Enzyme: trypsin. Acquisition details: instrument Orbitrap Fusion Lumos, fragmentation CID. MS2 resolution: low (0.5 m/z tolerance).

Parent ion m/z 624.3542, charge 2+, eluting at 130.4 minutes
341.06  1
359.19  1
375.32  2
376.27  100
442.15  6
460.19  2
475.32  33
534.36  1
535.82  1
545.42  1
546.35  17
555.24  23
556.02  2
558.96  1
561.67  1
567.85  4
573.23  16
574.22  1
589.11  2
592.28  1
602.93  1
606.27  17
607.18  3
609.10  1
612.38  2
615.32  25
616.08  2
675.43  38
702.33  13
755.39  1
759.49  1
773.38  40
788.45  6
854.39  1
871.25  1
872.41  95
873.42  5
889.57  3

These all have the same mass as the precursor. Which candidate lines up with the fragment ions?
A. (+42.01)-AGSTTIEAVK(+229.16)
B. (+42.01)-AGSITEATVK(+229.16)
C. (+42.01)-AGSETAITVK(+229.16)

(+42.01)-AGSTTIEAVK(+229.16) (A). The number of matched b and y ions is 13 for A, 5 for B and 6 for C.

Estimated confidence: secure, 99%
Ion assignments:
376.27  y1
442.15  b5-H2O
460.19  b5
475.32  y2
546.35  y3
555.24  b6-H2O
567.85  y9++
573.23  b6
574.22  b6 M+1
615.32  p-H2O++
675.43  y4
702.33  b7
773.38  b8
788.45  y5
872.41  b9
873.42  b9 M+1
889.57  y6